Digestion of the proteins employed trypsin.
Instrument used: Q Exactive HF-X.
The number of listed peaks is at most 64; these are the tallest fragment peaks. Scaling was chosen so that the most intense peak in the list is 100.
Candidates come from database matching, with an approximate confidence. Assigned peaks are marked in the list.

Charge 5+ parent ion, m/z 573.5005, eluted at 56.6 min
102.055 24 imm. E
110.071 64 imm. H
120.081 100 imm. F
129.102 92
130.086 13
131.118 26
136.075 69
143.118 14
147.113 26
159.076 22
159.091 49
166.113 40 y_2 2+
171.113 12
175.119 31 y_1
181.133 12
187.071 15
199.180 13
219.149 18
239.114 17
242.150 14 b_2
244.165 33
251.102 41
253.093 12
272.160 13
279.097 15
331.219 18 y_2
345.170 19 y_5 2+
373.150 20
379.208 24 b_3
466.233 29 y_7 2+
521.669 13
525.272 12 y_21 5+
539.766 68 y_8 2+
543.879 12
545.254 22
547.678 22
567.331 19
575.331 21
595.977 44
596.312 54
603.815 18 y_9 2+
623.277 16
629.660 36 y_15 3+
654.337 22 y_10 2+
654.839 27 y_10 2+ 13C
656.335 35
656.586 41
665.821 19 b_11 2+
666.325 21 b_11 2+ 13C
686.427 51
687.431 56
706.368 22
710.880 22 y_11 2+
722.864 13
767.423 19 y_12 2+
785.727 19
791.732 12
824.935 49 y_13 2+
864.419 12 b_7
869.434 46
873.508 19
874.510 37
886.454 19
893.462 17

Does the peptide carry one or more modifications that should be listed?
No, none.

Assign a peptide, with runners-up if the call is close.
{"LQHLENELTHDIITKFLENEDRR": "99%"}